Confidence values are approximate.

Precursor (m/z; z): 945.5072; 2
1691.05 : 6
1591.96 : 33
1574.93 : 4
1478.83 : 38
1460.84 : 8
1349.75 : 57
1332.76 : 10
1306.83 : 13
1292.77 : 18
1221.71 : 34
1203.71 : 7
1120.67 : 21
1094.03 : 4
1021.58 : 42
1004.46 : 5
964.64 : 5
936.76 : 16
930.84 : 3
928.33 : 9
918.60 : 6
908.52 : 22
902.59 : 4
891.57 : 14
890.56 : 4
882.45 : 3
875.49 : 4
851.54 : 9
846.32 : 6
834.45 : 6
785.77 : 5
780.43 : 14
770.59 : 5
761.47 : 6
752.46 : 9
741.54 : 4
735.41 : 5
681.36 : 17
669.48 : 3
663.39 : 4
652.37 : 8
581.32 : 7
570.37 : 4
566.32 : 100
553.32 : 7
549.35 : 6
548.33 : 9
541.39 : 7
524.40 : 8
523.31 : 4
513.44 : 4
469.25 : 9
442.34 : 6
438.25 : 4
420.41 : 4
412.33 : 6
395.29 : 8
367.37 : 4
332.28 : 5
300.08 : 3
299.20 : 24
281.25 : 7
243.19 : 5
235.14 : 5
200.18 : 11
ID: QAVLEGATVIQVDPHANK (prob. 0.99)
Modified residues: none
Chemical formula: C82H136N24O27
Theoretical neutral mass: 1889.0007 Da
Bond coverage: 14 of 17
Neutral mass: 1889.000 Da
Order not shown by the fragments: Q1-A2, A16-K18
Assigned peaks:
- 332.28: y3
- 469.25: y4
- 566.32: y5
- 681.36: y6
- 780.43: y7
- 908.52: y8
- 1021.58: y9
- 1120.67: y10
- 1221.71: y11
- 1292.77: y12
- 1349.75: y13
- 1478.83: y14
- 1591.96: y15
- 1691.05: y16
- 200.18: b2
- 299.20: b3
- 412.33: b4
- 541.39: b5
- 669.48: b7
- 770.59: b8
- 243.19: y2-18
- 548.33: y5-18
- 663.39: y6-18
- 890.56: y8-18
- 891.57: y8-17
- 1004.46: y9-17
- 1203.71: y11-18
- 1332.76: y13-17
- 1460.84: y14-18
- 1574.93: y15-17
- 281.25: b3-18
- 395.29: b4-17
- 523.31: b5-18
- 524.40: b5-17
- 581.32: b6-17
- 652.37: b7-17
- 752.46: b8-18
- 851.54: b9-18
- 964.64: b10-18
- 1306.83: b13-18
- 513.44: a5
- 570.37: a6
- 936.76: prec-18(2+)

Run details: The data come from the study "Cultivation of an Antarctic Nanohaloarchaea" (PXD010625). The sample: run type: fraction series; organism: Candidatus Nanohaloarchaeum antarcticus with Halorubrum lacusprofundi (enrichment co-culture); material: cells (whole cell protein extract); extract: SDS-PAGE gel slice, in-gel trypsin digest; fraction: gel slice 95-175 kDa. Proteolytic enzyme: trypsin. Analysis was carried out on Orbitrap Fusion Lumos. Fragment m/z values are accurate only to about 0.5.